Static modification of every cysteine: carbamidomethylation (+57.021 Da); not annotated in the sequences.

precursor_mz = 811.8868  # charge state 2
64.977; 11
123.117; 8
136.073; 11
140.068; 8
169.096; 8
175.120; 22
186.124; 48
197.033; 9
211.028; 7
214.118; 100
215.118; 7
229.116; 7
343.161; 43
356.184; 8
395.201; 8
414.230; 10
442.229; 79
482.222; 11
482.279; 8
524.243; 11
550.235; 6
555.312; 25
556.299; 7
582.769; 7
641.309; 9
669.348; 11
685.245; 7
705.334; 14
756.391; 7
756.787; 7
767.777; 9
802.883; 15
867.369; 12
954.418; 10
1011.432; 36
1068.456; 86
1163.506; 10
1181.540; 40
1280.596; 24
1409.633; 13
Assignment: NVEVLGGSDVEEGYR
Confidence in the match: 99%
Mods: none
Formula: C68H107N19O27
Error: +0.4 ppm
Intensity explained: 82%
Protein's organism: Haloferax mediterranei
Order not shown by the fragments: N1-V2, D9-E11, G13-Y14
Matched peaks:
ion	m/z
immonium Y	136.073
y1	175.120
a2	186.124
b2	214.118
int. VE	229.116
b3	343.161
y3	395.201
a4	414.230
b4	442.229
y4	524.243
b5	555.312
y11-NH3²⁺	582.769
b7	669.348
y13²⁺	705.334
b8	756.391
precursor-H2O²⁺	802.883
y7	867.369
y8	954.418
y9	1011.432
y10	1068.456
y11	1181.540
y12	1280.596
y13	1409.633

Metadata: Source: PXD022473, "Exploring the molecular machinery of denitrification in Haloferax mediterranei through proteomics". The analysed material came from Haloferax mediterranei ATCC 33500. Digestion was done with trypsin. Fragmented by CID.